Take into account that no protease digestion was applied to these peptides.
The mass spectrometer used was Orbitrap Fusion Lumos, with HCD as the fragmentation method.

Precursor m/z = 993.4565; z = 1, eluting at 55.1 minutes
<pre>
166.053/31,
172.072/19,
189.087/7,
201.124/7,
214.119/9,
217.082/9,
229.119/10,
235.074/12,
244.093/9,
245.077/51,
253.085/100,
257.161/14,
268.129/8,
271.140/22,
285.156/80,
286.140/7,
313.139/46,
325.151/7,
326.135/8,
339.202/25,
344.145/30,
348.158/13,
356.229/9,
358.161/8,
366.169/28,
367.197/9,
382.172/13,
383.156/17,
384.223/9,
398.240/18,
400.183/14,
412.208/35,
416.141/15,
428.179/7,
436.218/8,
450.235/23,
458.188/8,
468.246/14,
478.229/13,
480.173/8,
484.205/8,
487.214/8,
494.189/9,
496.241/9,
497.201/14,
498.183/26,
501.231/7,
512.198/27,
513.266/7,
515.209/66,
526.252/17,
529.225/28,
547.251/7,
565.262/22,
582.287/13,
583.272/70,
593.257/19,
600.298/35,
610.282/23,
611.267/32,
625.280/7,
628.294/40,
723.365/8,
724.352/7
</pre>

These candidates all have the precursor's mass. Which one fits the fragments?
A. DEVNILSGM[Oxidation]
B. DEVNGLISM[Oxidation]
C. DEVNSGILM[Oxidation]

(B)

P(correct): 0.99
Identified fragments:
* 166.053 = y1
* 189.087 = y2-CH4SO
* 217.082 = a2
* 235.074 = y2-H2O
* 245.077 = b2
* 253.085 = y2
* 271.140 = int VNG
* 285.156 = int NGL
* 344.145 = b3
* 348.158 = y3-H2O
* 366.169 = y3
* 384.223 = int VNGL
* 398.240 = int NGLI
* 400.183 = int EVNG
* 458.188 = b4
* 487.214 = a5
* 497.201 = b5-H2O
* 498.183 = b5-NH3
* 515.209 = b5
* 600.298 = a6
* 610.282 = b6-H2O
* 611.267 = b6-NH3
* 628.294 = b6
* 723.365 = b7-H2O
* 724.352 = b7-NH3